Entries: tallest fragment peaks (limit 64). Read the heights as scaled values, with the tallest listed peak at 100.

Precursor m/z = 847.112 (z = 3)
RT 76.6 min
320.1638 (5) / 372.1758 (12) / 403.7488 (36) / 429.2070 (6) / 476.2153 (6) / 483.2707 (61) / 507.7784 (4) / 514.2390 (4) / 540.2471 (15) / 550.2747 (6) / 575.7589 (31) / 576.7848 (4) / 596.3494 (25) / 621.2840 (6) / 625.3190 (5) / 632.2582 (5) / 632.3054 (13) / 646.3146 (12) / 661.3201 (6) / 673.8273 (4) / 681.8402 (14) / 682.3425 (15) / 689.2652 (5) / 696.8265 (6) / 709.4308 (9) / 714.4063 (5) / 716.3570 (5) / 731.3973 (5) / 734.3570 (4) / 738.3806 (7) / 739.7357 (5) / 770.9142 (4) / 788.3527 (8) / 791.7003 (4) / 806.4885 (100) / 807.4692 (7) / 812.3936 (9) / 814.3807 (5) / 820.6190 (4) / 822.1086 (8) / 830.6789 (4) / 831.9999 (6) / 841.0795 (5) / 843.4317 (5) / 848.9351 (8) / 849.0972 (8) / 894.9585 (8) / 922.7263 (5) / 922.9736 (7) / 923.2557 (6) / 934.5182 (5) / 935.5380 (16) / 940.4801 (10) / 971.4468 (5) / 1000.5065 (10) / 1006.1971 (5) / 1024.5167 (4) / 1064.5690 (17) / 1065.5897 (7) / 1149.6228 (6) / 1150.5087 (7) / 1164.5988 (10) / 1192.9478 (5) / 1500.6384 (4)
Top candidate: LVPANYADGVYQALEEPLLPNPR
Certainty: 0.90
Other contenders: nothing close
Modified residues: none
Bonds covered: 7 of 22
Protein match: NAD(P)H oxidase (H2O2-forming) (DUOX2, E1BMS3)
Species: Bos taurus
Precursor neutral mass: 2538.314 Da
Residues whose order the peaks leave open: L1-V10, Y11-L14, P20-R23
Annotated peaks:
ion	m/z
internal-LEE	372.1758
y7^2	403.7488
y4	483.2707
y5	596.3494
y6	709.4308
y7	806.4885
y8	935.5380
b10	1000.5065
y9	1064.5690

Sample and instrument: Sample: Bos taurus. Sample details: material: feces; setting: rewilded free-ranging herd, forest and coastal foraging; extract: microbial cell protein, in-gel tryptic digest. The enzyme used for digestion was trypsin. The instrument was timsTOF Pro.